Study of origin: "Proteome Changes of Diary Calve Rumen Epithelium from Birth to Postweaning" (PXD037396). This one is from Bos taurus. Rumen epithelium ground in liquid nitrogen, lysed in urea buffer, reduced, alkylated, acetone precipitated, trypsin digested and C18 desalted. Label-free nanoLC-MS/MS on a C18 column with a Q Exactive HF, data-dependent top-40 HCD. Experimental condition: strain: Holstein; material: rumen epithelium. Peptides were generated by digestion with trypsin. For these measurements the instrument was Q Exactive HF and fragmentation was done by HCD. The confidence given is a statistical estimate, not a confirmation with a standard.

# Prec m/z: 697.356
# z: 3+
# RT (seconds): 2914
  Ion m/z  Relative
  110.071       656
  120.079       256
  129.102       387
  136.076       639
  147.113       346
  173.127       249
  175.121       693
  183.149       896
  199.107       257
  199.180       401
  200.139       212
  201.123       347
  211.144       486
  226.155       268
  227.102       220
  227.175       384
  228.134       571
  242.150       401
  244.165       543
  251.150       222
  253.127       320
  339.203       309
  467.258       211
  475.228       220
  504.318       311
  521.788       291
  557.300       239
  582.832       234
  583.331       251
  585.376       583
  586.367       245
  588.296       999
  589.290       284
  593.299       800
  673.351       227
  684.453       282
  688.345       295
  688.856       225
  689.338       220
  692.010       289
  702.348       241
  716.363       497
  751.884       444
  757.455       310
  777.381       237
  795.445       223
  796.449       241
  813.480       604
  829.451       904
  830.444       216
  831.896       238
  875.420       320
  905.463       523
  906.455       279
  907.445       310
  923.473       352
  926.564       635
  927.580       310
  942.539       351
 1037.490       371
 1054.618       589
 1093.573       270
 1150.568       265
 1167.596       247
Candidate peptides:
* LNLPKPQQIDFAVPANMR with a calcium ion in place of two protons (+37.947 Da); the site is not settled, 0.40
* none of these, 0.60
Neutral mass: 2089.046 Da
Matched peaks: 588.30 = y5+; 593.30 = b10++; 175.12 = y1+; 228.13 = b2+; 905.46 = y8+; 751.88 = b13++; 875.42 = y15++; 339.20 = int. AVPA; 120.08 = imm(F); 1167.60 = b10-H2O+; 702.35 = b12++; 200.14 = a2+; 467.26 = int. PQQI